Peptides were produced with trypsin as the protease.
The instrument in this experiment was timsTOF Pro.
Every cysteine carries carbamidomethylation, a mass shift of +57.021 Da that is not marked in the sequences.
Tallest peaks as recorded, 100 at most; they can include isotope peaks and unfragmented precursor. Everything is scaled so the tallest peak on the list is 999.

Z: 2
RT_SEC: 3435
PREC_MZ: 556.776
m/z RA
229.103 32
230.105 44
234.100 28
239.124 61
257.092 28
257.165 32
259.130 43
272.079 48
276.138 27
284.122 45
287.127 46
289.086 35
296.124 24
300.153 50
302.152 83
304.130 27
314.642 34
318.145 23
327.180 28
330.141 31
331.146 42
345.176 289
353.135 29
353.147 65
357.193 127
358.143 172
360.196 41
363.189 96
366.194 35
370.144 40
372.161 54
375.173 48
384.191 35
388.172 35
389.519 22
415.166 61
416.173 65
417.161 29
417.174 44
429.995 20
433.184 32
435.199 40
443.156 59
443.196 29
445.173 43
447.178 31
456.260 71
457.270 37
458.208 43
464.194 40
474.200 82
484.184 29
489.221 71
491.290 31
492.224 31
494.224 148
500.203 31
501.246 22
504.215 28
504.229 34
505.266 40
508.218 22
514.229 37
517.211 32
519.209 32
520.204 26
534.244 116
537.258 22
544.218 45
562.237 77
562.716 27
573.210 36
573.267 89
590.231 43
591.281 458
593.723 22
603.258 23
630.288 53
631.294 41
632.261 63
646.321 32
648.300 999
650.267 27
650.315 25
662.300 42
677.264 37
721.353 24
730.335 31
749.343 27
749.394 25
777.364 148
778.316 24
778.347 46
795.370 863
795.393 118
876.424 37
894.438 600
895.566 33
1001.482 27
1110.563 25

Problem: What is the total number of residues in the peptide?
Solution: The peptide has 10 residues.

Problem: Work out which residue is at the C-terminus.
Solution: That is lysine (K).

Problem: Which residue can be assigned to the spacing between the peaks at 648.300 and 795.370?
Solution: The interval measures 147.070 and matches phenylalanine (F), residue mass 147.068.

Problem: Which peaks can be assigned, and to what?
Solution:
- y3 +ESK, 363.189
- y4 +M, 494.224
- y5 +P, 591.281
- y6 +G, 648.300
- y7 +F, 795.370
- y8 +V, 894.438
- y3-H2O, 345.176
- y5-H2O, 573.267
- y6-H2O, 630.288
- y7-H2O, 777.364
- y7-NH3, 778.347
- y8-H2O, 876.424
- FGP internal, 302.152
- PME internal, 358.143
- GPME internal, 415.166
- PMES internal, 445.173
- y6-H2O 13C, 631.294

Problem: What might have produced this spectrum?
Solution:
#1 AFVFGPMESK (99%)

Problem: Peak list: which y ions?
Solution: y3, y4, y5, y6, y7 and y8.

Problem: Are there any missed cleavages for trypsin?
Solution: Missed sites: 0.

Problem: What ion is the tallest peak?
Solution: m/z 648.300 is labelled y6, which refers to the last 6 residues (GPMESK), charge 1+.